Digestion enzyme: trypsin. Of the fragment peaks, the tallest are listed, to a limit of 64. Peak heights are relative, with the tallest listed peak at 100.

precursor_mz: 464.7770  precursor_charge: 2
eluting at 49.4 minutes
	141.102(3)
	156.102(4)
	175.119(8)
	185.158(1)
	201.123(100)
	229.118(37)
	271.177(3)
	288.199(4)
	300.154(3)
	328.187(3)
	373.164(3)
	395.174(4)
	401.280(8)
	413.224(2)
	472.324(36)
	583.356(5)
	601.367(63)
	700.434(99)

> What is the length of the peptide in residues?
Its length is 8 residues.

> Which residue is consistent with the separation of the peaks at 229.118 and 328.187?
The spacing of 99.069 matches valine (V), whose residue mass is 99.068.

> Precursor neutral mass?
(m/z − 1.00728) × 2 = 927.539 Da.

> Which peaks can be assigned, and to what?
175.12: y1, 472.32: y4, 601.37: y5, 700.43: y6, 229.12: b2, 328.19: b3, 271.18: y2-NH3, 583.36: y5-H2O, 201.12: a2, 300.15: internal-VEA

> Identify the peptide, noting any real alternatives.
DIVEALIR
How sure: high

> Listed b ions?
b2 and b3.

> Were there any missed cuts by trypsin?
None present.

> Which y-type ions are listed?
y1, y4, y5 and y6.

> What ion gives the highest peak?
The signal at m/z 201.123 corresponds to a2, namely the first 2 residues (DI), charge 1+, minus CO.